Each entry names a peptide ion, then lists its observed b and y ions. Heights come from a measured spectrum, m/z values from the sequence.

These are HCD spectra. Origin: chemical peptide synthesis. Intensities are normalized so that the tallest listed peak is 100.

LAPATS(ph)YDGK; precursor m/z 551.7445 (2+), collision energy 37
147.113 / 100 y(1)
185.128 / 18 b(2)
204.134 / 87 y(2)
319.161 / 18 y(3)
459.684 / 13 y(8)++
482.225 / 19 y(4)

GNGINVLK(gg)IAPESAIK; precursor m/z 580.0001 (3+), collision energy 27
147.113 / 5 y(1)
172.072 / 6 b(2)
229.093 / 4 b(3)
260.197 / 2 y(2)
322.684 / 13 y(6)++
342.177 / 2 b(4)
358.203 / 4 y(7)++
418.266 / 4 y(4)
455.759 / 5 b(8)++
512.301 / 2 b(9)++
535.814 / 11 y(9)++
547.309 / 3 y(5)
547.819 / 2 b(10)++
555.289 / 4 b(6)
592.356 / 8 y(10)++
641.890 / 2 y(11)++
644.361 / 100 y(6)
668.373 / 5 b(7)
698.912 / 5 y(12)++
715.398 / 32 y(7)
783.964 / 7 y(14)++
828.483 / 20 y(8)
910.510 / 12 b(8)
1070.620 / 5 y(9)

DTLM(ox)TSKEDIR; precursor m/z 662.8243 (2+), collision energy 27
175.119 / 5 y(1)
217.082 / 6 b(2)
288.203 / 100 y(2)
330.166 / 7 b(3)
403.230 / 4 y(3)
477.201 / 5 b(4)
498.245 / 11 y(8)++
532.273 / 5 y(4)
554.787 / 14 y(9)++
578.249 / 2 b(5)
605.311 / 13 y(10)++
660.367 / 4 y(5)
747.400 / 11 y(6)
848.447 / 21 y(7)
922.419 / 4 b(8)
995.483 / 11 y(8)
1037.446 / 53 b(9)
1108.567 / 2 y(9)
1150.530 / 2 b(10)

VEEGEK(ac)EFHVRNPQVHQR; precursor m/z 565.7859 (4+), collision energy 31
175.119 / 17 y(1)
229.118 / 64 b(2)
382.712 / 10 y(6)++
424.234 / 5 y(10)+++
440.236 / 6 y(3)
517.784 / 27 y(8)++
539.305 / 5 y(4)
567.318 / 32 y(9)++
572.973 / 41 y(13)+++
634.994 / 100 y(15)+++
635.847 / 54 y(10)++
678.008 / 81 y(16)+++
709.382 / 76 y(11)++
721.023 / 19 y(17)+++
764.416 / 17 y(6)
773.903 / 77 y(12)++
858.956 / 35 y(13)++
878.459 / 8 y(7)
923.477 / 8 y(14)++
951.988 / 34 y(15)++

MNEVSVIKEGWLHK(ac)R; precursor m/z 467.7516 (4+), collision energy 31
175.119 / 13 y(1)
241.645 / 16 y(3)++
246.091 / 4 b(2)
298.187 / 5 y(4)++
345.224 / 16 y(2)
419.738 / 6 y(6)++
436.591 / 4 y(10)+++
465.602 / 18 y(11)+++
482.283 / 43 y(3)
484.259 / 18 y(7)++
498.624 / 13 y(12)+++
548.307 / 62 y(8)++
595.367 / 24 y(4)
604.849 / 54 y(9)++
654.383 / 21 y(10)++
697.899 / 100 y(11)++
747.433 / 48 y(12)++
781.447 / 6 y(5)
838.468 / 36 y(6)
967.511 / 36 y(7)
1095.606 / 17 y(8)

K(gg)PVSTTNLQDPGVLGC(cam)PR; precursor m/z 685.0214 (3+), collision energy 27
175.119 / 1 y(1)
272.172 / 6 y(2)
301.658 / 1 y(5)++
340.198 / 3 b(2)
421.722 / 4 b(7)++
428.229 / 60 y(8)++
432.202 / 4 y(3)
439.266 / 12 b(3)
478.264 / 9 b(8)++
485.742 / 5 y(9)++
489.224 / 45 y(4)
526.298 / 3 b(4)
542.293 / 5 b(9)++
599.807 / 9 b(10)++
602.308 / 55 y(5)
627.346 / 5 b(5)
676.844 / 5 b(12)++
701.376 / 11 y(6)
726.378 / 4 b(13)++
728.394 / 8 b(6)
758.398 / 22 y(7)
782.920 / 1 b(14)++
842.437 / 29 b(7)
855.451 / 100 y(8)
955.521 / 18 b(8)
970.477 / 29 y(9)
1083.579 / 8 b(9)
1098.536 / 7 y(10)
1198.606 / 21 b(10)

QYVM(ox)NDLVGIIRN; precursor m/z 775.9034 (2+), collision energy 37
133.061 / 4 y(1)
289.162 / 21 y(2)
292.129 / 35 b(2)
391.198 / 22 b(3)
402.246 / 32 y(3)
515.330 / 11 y(4)
572.352 / 100 y(5)
671.420 / 48 y(6)
709.877 / 6 b(12)++
784.504 / 61 y(7)
899.531 / 37 y(8)
1013.574 / 50 y(9)
1160.609 / 12 y(10)
1259.678 / 6 y(11)

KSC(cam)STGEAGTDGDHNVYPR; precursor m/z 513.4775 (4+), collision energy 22
272.172 / 2 y(2)
375.658 / 11 b(7)++
376.165 / 7 b(3)
391.848 / 3 y(10)+++
410.855 / 3 y(11)+++
411.177 / 10 b(8)++
434.534 / 6 y(12)+++
435.235 / 4 y(3)
439.687 / 3 b(9)++
450.720 / 1 y(7)++
463.197 / 4 b(4)
479.230 / 13 y(8)++
490.211 / 2 b(10)++
534.303 / 3 y(4)
536.744 / 25 y(9)++
564.245 / 13 b(5)
587.268 / 25 y(10)++
615.779 / 100 y(11)++
621.266 / 19 b(6)
648.346 / 2 y(5)
651.297 / 60 y(12)++
715.818 / 5 y(13)++
744.329 / 6 y(14)++
750.309 / 43 b(7)
821.346 / 6 b(8)
878.367 / 3 b(9)

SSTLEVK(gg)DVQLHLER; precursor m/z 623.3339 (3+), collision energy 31
175.071 / 19 b(2)
175.119 / 32 y(1)
276.119 / 27 b(3)
277.656 / 9 y(4)++
304.162 / 18 y(2)
334.198 / 11 y(5)++
417.246 / 34 y(3)
447.761 / 20 y(7)++
505.275 / 16 y(8)++
554.305 / 54 y(4)
626.344 / 81 y(9)++
667.389 / 34 y(5)
675.878 / 97 y(10)++
740.399 / 100 y(11)++
795.447 / 34 y(6)
796.941 / 55 y(12)++
847.465 / 21 y(13)++
894.516 / 19 y(7)
1009.543 / 55 y(8)
1251.680 / 10 y(9)